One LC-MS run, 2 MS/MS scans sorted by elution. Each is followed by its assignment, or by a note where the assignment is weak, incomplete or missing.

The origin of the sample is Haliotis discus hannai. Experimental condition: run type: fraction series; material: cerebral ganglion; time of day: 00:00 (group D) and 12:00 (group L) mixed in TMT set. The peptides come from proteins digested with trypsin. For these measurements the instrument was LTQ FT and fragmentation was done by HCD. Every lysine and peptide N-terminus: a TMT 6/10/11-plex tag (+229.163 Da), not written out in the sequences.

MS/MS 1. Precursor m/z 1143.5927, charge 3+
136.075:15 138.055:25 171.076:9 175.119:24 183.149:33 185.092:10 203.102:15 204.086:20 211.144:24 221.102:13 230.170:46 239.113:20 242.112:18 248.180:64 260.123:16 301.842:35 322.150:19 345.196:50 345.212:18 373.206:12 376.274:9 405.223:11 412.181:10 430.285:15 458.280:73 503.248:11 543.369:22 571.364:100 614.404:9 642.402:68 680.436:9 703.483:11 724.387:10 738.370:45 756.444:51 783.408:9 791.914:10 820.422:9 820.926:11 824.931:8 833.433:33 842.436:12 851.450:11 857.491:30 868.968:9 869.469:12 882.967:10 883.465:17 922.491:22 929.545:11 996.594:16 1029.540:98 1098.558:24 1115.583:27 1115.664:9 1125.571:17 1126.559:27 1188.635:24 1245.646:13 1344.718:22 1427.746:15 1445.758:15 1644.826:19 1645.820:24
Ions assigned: 136.075 [immonium Y] | 175.119 [y1] | 230.170 [tag ion] | 724.387 [y6] | 791.914 [b14^2+] | 833.433 [b15-H2O^2+] | 842.436 [b15^2+] | 882.967 [b16-H2O^2+] | 883.465 [b16-H2O^2+ isotope] | 929.545 [b7] | 1188.635 [b10] | 1245.646 [b11] | 1344.718 [b12] | 1427.746 [b13-H2O] | 1445.758 [b13]
Top hit: TTGIVLDSGDGVTHTVP(ox)IYEGYALPHAIMR (0.25); alternatively TTGIVLDSGDGVTHTVPIYEGYALPHAIM(ox)R (0.05); alternatively another sequence or form (0.70)
Positional isomers that this scan does not fully resolve.

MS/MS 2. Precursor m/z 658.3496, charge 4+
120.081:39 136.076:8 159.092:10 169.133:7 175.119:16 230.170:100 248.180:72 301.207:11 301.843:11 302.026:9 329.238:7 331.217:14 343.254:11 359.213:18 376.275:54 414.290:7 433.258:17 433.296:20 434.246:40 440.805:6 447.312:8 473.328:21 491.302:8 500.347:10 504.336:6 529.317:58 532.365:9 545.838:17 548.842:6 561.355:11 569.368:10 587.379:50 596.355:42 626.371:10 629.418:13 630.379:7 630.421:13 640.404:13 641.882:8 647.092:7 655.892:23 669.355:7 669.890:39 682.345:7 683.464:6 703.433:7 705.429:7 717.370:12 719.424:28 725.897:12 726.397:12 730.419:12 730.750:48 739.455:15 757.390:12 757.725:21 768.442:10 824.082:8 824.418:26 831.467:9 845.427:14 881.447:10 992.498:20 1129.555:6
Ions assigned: 120.081 [immonium F] | 175.119 [y1] | 230.170 [tag ion] | 301.207 [b1] | 433.258 [b6^2+] | 596.355 [b9^2+] | 669.890 [b10^2+] | 717.370 [y6-CH4SO] | 719.424 [b11^2+] | 845.427 [y7-CH4SO] | 992.498 [y8-CH4SO] | 1129.555 [y9-CH4SO]
Top hit: APVRPDIVNFVHFQMLM(ox)NTR (0.15); alternatively APVRPDIVNFVHFQM(ox)LMNTR (0.10); alternatively another sequence or form (0.75)
Positional isomers that this scan does not fully resolve.